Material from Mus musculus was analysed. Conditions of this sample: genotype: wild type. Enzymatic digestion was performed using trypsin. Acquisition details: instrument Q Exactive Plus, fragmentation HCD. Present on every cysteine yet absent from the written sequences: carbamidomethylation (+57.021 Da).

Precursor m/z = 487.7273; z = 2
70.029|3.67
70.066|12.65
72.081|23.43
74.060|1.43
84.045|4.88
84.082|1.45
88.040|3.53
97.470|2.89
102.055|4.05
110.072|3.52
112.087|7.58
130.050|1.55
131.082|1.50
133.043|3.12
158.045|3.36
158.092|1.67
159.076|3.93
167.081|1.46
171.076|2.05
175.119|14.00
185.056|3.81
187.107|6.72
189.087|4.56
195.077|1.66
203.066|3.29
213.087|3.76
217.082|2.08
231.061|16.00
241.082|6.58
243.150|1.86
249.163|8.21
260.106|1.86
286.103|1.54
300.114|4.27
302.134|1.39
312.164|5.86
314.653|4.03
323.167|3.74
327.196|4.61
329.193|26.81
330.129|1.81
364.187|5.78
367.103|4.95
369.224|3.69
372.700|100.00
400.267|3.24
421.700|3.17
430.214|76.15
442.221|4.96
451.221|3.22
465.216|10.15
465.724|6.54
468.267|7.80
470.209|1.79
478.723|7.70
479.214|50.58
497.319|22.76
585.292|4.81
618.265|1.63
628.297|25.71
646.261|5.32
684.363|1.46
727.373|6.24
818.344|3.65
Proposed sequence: N(+0.98)DVCRPGR [0.99]
Mods: deamidation on N1; Elemental formula: C37H63N15O14S; Theoretical neutral mass: 973.4400 Da; Cleavages seen: 6 of 7; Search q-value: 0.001; Precursor neutral mass: 973.440 Da; Residues whose order the peaks leave open: P6-G7
Peak labels:
70.066: imm. P
72.081: imm. V
88.040: a1
112.087: imm. R-NH3
133.043: imm. C(cam)
158.092: y1-NH3
175.119: y1
203.066: a2
231.061: b2
243.150: y4++
260.106: internal VC
302.134: a3
312.164: y3-NH3
314.653: y5-NH3++
323.167: y5++
329.193: y3
330.129: b3
364.187: y6-NH3++
372.700: y6++
421.700: y7-NH3++
430.214: y7++
468.267: y4-NH3
478.723: precursor-H2O++
479.214: precursor-NH3++
618.265: a5
628.297: y5-NH3
646.261: b5
727.373: y6-NH3